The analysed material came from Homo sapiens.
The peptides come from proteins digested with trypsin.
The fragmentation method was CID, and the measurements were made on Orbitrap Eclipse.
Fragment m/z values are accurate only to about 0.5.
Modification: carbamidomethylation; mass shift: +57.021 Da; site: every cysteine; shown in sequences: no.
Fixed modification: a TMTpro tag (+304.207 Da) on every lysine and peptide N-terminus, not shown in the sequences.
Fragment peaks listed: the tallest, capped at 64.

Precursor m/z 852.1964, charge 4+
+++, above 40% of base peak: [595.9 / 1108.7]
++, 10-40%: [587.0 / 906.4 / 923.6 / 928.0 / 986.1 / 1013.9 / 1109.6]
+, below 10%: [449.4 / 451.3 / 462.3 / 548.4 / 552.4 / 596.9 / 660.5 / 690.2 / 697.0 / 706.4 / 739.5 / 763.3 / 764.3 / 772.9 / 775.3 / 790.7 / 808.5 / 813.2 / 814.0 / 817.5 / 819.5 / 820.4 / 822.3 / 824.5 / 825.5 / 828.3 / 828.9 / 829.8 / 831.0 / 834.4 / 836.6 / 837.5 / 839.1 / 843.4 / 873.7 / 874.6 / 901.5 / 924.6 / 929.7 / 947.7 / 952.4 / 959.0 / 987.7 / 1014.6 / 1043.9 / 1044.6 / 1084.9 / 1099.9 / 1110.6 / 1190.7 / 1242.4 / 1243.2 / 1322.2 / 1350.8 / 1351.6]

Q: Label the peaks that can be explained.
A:
1108.7: b15^2
595.9: y9^2
923.6: y6
1322.2: b19^2
763.3: y5
451.3: y1
1350.8: b20^2
1242.4: b18^2
1190.7: y9
706.4: y4
924.6: y6 isotope
959.0: b12^2
772.9: b8^2
901.5: b11^2
552.4: y2

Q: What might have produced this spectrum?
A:
- CKPGYDSQGSLDGLEPGLCGPGTK - confident, 99%

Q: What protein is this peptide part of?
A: Interphotoreceptor matrix proteoglycan 1 (IMPG1, Q17R60), residues 712 to 735.